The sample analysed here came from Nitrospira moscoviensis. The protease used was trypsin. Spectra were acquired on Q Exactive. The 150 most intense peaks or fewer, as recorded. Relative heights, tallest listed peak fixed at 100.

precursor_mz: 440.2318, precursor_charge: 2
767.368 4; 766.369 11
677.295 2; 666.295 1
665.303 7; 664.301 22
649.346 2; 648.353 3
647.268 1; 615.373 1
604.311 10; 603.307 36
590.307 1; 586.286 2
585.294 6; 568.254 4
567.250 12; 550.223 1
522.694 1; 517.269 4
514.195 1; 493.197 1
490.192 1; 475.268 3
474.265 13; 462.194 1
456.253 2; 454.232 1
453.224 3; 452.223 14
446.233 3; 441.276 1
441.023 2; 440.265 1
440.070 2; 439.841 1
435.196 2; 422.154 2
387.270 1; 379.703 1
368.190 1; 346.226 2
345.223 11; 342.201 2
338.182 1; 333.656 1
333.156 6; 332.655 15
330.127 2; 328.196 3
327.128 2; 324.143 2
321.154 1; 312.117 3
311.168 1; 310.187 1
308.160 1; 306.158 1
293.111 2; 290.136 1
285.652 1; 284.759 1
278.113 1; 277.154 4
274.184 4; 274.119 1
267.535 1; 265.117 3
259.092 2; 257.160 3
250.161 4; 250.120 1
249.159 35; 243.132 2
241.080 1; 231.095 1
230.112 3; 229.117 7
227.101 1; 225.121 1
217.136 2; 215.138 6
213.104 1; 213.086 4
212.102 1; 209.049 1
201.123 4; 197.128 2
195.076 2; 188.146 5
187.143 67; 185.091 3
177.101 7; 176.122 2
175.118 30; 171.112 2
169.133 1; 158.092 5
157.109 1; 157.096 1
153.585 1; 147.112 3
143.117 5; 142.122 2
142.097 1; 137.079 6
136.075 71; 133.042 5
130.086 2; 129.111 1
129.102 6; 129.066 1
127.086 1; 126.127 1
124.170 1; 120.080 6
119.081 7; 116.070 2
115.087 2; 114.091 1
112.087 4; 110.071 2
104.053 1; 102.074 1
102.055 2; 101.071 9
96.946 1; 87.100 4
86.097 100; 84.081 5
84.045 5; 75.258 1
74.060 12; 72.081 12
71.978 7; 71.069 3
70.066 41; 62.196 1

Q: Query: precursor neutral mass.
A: 878.449 Da, calculated as (m/z − 1.00728) × 2.

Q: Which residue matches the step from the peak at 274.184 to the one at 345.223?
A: Difference 71.039, in line with alanine (A) (residue mass 71.037).

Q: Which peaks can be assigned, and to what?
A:
- 175.118: y1
- 274.184: y2
- 345.223: y3
- 474.265: y4
- 603.307: y5
- 766.369: y6
- 277.154: b2
- 157.109: y1-H2O
- 158.092: y1-NH3
- 257.160: y2-NH3
- 328.196: y3-NH3
- 456.253: y4-H2O
- 585.294: y5-H2O
- 586.286: y5-NH3
- 249.159: a2
- 143.117: internal AV-CO
- 171.112: internal AV
- 231.095: internal EE-CO
- 241.080: internal EE-H2O
- 259.092: internal EE
- 265.117: internal YE-CO
- 293.111: internal YE
- 312.117: internal EEA-H2O
- 330.127: internal EEA
- 422.154: internal YEE
- 72.081: V immonium
- 84.045: E-H2O immonium
- 86.097: L/I immonium
- 102.055: E immonium
- 112.087: R-NH3 immonium
- 129.111: R immonium
- 136.075: Y immonium
- 87.100: L/I immonium M+1
- 137.079: Y immonium M+1
- 176.122: y1 M+1
- 250.161: a2 M+1
- 346.226: y3 M+1
- 475.268: y4 M+1
- 604.311: y5 M+1
- 767.368: y6 M+1

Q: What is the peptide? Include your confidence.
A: {"LYEEAVR": "almost certain, 99%"}

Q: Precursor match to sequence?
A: Expected m/z 440.2322; deviation -0.8 ppm.